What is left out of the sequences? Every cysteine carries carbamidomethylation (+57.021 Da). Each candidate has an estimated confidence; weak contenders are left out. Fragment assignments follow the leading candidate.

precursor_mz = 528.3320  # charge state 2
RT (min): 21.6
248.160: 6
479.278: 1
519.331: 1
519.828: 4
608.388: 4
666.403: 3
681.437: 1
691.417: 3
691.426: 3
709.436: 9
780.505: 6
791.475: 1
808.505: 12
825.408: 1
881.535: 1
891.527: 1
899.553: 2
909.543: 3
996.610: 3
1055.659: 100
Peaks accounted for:
248.16	y2
899.55	y9
608.39	b6
709.44	b7
808.51	b8
909.54	b9
691.43	b7-H2O
791.48	b8-NH3
681.44	a7
780.51	a8
519.33	p-H2O(2+)
1055.66	p
Leading candidate: RPLGALTVTK 0.99
Modifications: none
Molecular formula: C47H86N14O13
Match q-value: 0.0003
Organism: Caulobacter vibrioides
Measured neutral mass: 1054.649 Da

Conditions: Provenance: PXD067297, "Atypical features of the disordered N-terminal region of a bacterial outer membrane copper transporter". organism=Caulobacter vibrioides NA1000. The digest was prepared with trypsin. The measurements were made on timsTOF Pro.